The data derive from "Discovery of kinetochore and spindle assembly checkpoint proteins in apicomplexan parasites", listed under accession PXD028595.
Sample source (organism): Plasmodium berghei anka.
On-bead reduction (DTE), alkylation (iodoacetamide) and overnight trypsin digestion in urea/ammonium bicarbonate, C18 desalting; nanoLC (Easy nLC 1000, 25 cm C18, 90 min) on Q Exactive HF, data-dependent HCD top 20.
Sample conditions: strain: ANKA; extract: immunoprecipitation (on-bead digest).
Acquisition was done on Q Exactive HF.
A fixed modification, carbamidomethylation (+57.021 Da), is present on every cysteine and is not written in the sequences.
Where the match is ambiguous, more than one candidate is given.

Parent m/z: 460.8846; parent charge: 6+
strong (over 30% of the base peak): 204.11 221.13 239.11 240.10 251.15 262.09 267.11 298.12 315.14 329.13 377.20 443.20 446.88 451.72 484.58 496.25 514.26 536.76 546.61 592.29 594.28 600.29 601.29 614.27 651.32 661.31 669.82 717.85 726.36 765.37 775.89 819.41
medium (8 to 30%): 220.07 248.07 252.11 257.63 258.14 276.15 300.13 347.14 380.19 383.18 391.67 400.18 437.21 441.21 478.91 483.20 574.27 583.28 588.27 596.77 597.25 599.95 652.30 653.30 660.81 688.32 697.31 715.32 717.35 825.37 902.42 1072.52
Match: WQQGNTFTCSVLHEGLHNHHTEK
Chance of being right: 99%
Lower-ranked matches: none
Modifications: only the fixed ones | Calculated mass: 2759.2623 Da | Mass error: +0.6 ppm | Intensity explained: 78% | Cleavages seen: 17 of 22 | Order not shown by the fragments: W1-Q2, G4-N5, F7-T8, G15-L16, E22-K23
Ions assigned:
y_11++	669.82
y_4	514.26
b_2	315.14
y_10++	601.29
y_3	377.20
y_11+++	446.88
b_2-NH3	298.12
internal LH	251.15
y_12++	726.36
y_12+++	484.58
y_6	765.37
y_10-H2O++	592.29
y_5	651.32
internal CSV-H2O	329.13
internal HE	267.11
y_11-NH3++	661.31
y_14++	819.41
y_14+++	546.61
y_4-H2O	496.25
internal TC	262.09
y_15+++ isotope	600.29
y_9++	536.76
b_5	614.27
internal HT	239.11
y_7++	451.72
b_3	443.20
y_13++	775.89
y_12-NH3++	717.85
y_9	1072.52
b_4-NH3	483.20
y_2-H2O	258.14
y_15+++	599.95
internal HN	252.11
internal LHE	380.19
internal CS	248.07
y_2	276.15
y_12-H2O++	717.35
y_11-H2O++	660.81
internal CS-CO	220.07
y_7	902.42
b_6-H2O	697.31
internal LHEG	437.21
y_4++	257.63
b_6	715.32
internal CSV	347.14
internal QGN	300.13